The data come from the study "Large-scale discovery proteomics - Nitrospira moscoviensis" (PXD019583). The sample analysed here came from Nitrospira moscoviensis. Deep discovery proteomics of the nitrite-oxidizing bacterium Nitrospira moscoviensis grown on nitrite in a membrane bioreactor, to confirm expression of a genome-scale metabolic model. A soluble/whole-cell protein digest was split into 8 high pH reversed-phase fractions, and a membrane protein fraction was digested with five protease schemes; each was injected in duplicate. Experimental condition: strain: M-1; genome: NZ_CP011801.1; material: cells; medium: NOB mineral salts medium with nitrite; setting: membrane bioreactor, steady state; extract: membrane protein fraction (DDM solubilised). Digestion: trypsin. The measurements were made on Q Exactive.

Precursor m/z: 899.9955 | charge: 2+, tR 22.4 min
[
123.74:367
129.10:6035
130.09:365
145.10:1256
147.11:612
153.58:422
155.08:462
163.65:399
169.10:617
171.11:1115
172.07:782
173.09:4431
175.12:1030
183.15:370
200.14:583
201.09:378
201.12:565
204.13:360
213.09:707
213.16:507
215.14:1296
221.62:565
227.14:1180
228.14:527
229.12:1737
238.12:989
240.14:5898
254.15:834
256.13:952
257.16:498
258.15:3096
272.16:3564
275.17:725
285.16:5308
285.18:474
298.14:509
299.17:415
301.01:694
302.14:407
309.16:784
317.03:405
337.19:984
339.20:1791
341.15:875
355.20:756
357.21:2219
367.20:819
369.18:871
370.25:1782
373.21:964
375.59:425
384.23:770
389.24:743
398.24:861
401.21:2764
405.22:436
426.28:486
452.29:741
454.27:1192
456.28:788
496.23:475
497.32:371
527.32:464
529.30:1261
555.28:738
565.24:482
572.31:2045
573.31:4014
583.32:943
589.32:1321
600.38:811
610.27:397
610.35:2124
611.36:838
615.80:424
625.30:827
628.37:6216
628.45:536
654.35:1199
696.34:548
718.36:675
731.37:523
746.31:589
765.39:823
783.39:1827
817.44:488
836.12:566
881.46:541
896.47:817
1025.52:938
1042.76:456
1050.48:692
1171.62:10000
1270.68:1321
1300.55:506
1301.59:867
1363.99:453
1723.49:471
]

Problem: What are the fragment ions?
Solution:
147.11	y1 +K
389.24	y3 +LE
589.32	y5 +AE
718.36	y6 +E
1171.62	y11
1270.68	y12 +V
173.09	b2 +TA
272.16	b3 +V
401.21	b4 +E
529.30	b5 +K
628.37	b6 +V
129.10	y1-H2O
130.09	y1-NH3
258.15	y2-H2O
155.08	b2-H2O
254.15	b3-H2O
610.35	b6-H2O
145.10	a2
373.21	a4
600.38	a6
238.12	int PGT-H2O
256.13	int PGT
339.20	int VEK-H2O
355.20	int VPGT
357.21	int VEK
454.27	int EKVP
456.28	int VEKV

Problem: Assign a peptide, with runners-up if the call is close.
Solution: TAVEKVPGTVVEAELEK, probability 99%

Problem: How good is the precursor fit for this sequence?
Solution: m/z calculated: 899.9935. Resulting error: +2.3 ppm.